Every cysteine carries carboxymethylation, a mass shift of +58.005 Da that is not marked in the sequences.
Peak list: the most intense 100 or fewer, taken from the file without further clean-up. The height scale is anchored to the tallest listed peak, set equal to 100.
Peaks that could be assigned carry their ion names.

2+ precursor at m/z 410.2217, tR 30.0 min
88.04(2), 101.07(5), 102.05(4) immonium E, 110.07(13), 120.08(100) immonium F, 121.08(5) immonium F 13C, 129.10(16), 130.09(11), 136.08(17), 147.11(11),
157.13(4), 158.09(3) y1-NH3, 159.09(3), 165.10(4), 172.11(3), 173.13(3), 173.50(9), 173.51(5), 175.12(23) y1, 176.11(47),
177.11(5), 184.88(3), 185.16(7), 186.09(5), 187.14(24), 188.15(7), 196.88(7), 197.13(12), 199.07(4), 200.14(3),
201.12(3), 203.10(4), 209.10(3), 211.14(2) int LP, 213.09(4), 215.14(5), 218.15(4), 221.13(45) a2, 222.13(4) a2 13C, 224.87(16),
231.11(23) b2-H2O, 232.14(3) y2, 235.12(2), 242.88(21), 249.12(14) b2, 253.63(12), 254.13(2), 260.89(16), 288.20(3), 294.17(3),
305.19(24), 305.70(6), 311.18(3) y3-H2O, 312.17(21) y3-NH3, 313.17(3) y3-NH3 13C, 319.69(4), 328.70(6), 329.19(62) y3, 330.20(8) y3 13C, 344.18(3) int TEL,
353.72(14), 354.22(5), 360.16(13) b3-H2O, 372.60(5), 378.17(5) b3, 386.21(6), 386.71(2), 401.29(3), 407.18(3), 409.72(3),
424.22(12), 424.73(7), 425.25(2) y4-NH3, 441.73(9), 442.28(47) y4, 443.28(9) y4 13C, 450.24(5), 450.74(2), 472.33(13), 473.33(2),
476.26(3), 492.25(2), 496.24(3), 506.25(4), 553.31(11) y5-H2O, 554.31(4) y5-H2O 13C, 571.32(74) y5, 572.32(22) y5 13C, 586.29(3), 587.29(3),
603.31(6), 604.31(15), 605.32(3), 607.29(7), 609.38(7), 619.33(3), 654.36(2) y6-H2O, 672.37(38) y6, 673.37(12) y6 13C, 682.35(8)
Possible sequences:
1. FTELPGR [firm, 99%]
PTMs: none; Molecular formula: C37H58N10O11; Calculated mass: 818.4287 Da; Error: +0.2 ppm; Share of listed intensity explained: 52%; Bonds covered: 6 of 6; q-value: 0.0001

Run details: This sample is of Sus scrofa origin. Protease used: trypsin. MS used: Orbitrap Fusion.